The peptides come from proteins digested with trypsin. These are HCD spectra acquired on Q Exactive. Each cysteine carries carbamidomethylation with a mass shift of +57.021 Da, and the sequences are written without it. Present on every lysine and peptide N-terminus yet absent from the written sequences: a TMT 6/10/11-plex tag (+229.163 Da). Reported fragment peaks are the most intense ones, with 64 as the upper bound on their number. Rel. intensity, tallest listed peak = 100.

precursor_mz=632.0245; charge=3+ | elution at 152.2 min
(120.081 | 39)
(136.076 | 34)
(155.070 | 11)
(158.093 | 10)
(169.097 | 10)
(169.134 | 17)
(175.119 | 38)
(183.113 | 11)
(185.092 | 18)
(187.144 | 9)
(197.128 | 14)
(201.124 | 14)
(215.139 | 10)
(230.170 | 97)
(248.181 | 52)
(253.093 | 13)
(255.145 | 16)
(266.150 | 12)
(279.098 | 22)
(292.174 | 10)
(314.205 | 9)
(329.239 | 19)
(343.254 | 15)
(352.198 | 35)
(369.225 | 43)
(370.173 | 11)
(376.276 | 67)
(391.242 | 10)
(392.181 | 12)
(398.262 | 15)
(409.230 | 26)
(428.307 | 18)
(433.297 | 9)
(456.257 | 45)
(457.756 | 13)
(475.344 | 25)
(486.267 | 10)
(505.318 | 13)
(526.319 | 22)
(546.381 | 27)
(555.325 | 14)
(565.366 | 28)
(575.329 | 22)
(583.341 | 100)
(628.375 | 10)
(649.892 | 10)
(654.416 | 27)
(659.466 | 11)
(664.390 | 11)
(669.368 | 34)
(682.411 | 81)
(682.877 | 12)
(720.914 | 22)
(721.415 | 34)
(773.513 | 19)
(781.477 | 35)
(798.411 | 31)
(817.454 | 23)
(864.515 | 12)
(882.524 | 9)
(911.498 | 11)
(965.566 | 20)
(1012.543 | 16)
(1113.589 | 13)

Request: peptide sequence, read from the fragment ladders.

The precursor ion (m/z 632.0245, charge 3+) has a neutral mass of 1893.052 Da.

The y-ion series, read from the C-terminus, with a start of 19.018 (water plus a proton):
y1 175.119: +156.101 = R
y3 369.225: +194.106 = perhaps P + P
y4 456.257: +87.032 = S
y5 555.325: +99.068 = V
y6 669.368: +114.043 = N
y7 798.411: +129.043 = E
y8 911.498: +113.087 = L/I
y9 1012.543: +101.045 = T
y10 1113.589: +101.046 = T
How far from the last y ion to MH+? 780.47 = a stretch that the mass alone does not identify

The b ions, taken from the N-terminus, build up from a proton (1.007):
b2 398.262: +397.255 = a mass that would fit A + P, after taking off the terminal +229.16
b3 526.319: +128.057 = Q
b4 583.341: +57.022 = G
b5 682.411: +99.070 = V
b6 781.477: +99.066 = V
b7 882.524: +101.047 = T

These steps get as far as [397.255 Da]QGVVTTLENVS[194.106 Da]R, leaving the gaps open. Each L may be isoleucine.

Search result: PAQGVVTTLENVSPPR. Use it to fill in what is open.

(tmt)-PA accounts for the 397.255 gap (calc. 397.253).
PP accounts for the 194.106 gap (calc. 194.106).
The peptide's calculated mass is 1893.052 Da.

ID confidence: secure, 99%
Annotated peaks: y_1-NH3 158.093; y_1 175.119; internal VT-H2O 183.113; internal SP 185.092; internal TL-CO 187.144; internal TL-H2O 197.128; internal VT 201.124; internal TL 215.139; tag ion 230.170; y_2-NH3 255.145; y_3-NH3 352.198; y_3 369.225; b_2 398.262; y_4 456.257; b_3 526.319; y_5 555.325; b_4 583.341; a_5 654.416; y_6 669.368; b_5 682.411; b_6 781.477; y_7 798.411; b_7-H2O 864.515; b_7 882.524; y_8 911.498; b_8-H2O 965.566; y_9 1012.543; y_10 1113.589